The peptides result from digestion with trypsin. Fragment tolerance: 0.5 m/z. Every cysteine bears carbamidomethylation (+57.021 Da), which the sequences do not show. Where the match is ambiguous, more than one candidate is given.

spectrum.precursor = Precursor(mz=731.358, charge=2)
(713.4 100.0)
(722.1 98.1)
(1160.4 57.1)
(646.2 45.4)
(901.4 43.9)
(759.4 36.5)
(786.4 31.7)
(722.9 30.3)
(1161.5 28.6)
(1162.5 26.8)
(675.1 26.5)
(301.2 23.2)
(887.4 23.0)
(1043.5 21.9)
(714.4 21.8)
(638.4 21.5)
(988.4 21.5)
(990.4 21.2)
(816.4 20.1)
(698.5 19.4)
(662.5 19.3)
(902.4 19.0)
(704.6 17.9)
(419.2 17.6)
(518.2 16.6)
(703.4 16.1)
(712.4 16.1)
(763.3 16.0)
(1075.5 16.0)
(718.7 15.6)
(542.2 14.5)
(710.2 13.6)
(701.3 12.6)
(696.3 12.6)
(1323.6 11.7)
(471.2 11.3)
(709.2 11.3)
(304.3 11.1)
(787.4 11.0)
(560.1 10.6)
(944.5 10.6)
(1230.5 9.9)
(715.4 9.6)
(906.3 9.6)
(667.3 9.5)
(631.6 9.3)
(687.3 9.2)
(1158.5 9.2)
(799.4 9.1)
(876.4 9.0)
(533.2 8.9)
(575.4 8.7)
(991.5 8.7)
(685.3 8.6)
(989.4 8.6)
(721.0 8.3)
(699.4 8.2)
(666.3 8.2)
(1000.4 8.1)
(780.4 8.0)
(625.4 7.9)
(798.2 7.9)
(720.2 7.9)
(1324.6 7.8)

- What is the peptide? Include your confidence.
  GEISSTQIQVDER
Certainty: probable

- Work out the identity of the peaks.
  304.3 y2 | 419.2 y3 | 518.2 y4 | 646.2 y5 | 759.4 y6 | 887.4 y7 | 988.4 y8 | 1075.5 y9 | 1162.5 y10 | 638.4 y11²⁺ | 816.4 b8 | 944.5 b9 | 1043.5 b10 | 1158.5 b11 | 685.3 b7-H2O | 799.4 b8-NH3 | 722.1 p-H2O²⁺ | 989.4 y8 13C

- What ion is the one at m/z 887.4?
  At m/z 887.4: y7, corresponding to the last 7 residues (QIQVDER), charge 1+.

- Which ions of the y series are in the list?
  y2, y3, y4, y5, y6, y7, y8, y9, y10 and y11.